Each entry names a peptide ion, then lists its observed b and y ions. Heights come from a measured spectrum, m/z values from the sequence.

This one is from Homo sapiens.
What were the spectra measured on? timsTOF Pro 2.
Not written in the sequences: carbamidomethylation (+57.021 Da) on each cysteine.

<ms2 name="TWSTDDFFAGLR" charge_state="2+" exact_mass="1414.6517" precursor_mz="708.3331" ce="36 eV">
<m_z>1128.532 1041.500 940.452 825.425 710.398 706.268 563.330 416.262 345.224</m_z>
<height>49.4 25.0 29.3 100.0 61.6 30.5 50.0 56.1 5.5</height>
<label>"y10" "y9" "y8" "y7" "y6" "b6" "y5" "y4" "y3"</label>
</ms2>

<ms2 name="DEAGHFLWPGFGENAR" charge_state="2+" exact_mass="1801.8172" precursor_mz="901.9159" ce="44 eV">
<m_z>1293.637 1146.569 1110.500 1033.485 956.426 847.406 770.347 750.353 693.331 657.263 546.263 510.194 360.199</m_z>
<height>65.0 40.8 36.9 48.4 48.4 91.1 39.5 44.6 75.1 77.1 66.3 100.0 63.0</height>
<label>"y11" "y10" "b10" "y9" "b8" "y8" "b7" "y7" "y6" "b6" "y5" "b5" "y3"</label>
</ms2>

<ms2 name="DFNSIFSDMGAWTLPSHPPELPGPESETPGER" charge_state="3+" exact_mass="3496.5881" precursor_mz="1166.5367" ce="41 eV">
<m_z>1591.760 1461.174 1387.640 1221.090 1192.579 1172.041 1155.528 1114.451 1057.430 956.955 926.389 796.384 724.330 634.810 578.267 577.262 501.230 464.178</m_z>
<height>7.5 53.8 69.4 61.9 93.2 23.1 6.1 42.2 83.7 62.6 35.4 45.6 72.8 74.9 100.0 53.8 97.3 95.9</height>
<label>"y15" "y27++" "y26++" "y23++" "y22++" "b21++" "y11" "b10" "b9" "y18++" "b8" "y15++" "b6" "y12++" "y11++" "b5" "y9++" "b4"</label>
</ms2>

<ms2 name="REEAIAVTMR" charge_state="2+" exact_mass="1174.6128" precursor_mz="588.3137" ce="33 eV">
<m_z>1019.519 1001.508 890.476 870.468 769.420 761.434 690.397 670.352 577.313 486.231 415.194</m_z>
<height>57.6 64.4 62.1 52.3 59.1 58.3 100.0 68.9 32.6 92.4 90.1</height>
<label>"y9" "b9" "y8" "b8" "b7" "y7" "y6" "b6" "y5" "b4" "b3"</label>
</ms2>